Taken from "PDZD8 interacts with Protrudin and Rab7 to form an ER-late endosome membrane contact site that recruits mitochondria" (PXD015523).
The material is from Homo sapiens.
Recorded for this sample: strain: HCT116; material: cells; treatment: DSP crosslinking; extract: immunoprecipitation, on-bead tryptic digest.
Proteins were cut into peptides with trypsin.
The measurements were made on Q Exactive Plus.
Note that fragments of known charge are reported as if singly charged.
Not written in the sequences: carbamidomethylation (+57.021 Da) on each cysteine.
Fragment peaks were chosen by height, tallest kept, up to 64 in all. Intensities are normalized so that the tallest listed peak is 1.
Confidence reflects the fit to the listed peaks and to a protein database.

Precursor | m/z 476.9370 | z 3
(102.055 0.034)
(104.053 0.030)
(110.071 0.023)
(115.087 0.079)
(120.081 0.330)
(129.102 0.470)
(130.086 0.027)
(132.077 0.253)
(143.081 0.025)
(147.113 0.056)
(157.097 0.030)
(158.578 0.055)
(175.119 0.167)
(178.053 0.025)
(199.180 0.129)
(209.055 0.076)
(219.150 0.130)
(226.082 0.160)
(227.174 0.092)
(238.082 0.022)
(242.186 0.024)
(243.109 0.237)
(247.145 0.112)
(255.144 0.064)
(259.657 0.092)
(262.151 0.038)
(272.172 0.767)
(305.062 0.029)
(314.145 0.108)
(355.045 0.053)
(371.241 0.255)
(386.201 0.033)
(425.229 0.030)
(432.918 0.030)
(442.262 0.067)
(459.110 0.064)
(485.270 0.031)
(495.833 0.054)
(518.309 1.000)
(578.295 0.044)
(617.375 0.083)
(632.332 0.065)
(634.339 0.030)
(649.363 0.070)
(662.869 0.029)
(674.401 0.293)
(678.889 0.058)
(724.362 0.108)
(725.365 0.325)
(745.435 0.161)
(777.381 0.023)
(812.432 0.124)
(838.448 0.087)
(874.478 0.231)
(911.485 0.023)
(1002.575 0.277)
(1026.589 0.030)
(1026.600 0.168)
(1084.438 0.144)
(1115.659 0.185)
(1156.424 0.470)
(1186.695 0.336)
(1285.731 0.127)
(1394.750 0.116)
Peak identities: 175.119 is y1; 272.172 is y2; 371.241 is y3; 518.309 is y4; 259.657 is y4(2+); 617.375 is y5; 674.401 is y6; 745.435 is y7; 874.478 is y8; 1002.575 is y9; 1115.659 is y10; 1186.695 is y11; 243.109 is b2; 314.145 is b3; 812.432 is b8; 255.144 is y2-NH3; 649.363 is y12-NH3(2+); 226.082 is b2-NH3; 129.102 is internal-GV-CO; 157.097 is internal-GV; 219.150 is internal-VF-CO; 242.186 is internal-LK; 247.145 is internal-VF; 386.201 is internal-KEAG; 102.055 is imm E; 120.081 is imm F
Assignment: NQALKEAGVFVPR, high, 99%
Calculated monoisotopic mass: 1427.7885 Da; Precursor error: +0.5 ppm; Matched intensity: 65%; Cleavages seen: 11 of 12; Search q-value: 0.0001; Order not fixed by the main ion series: N1-Q2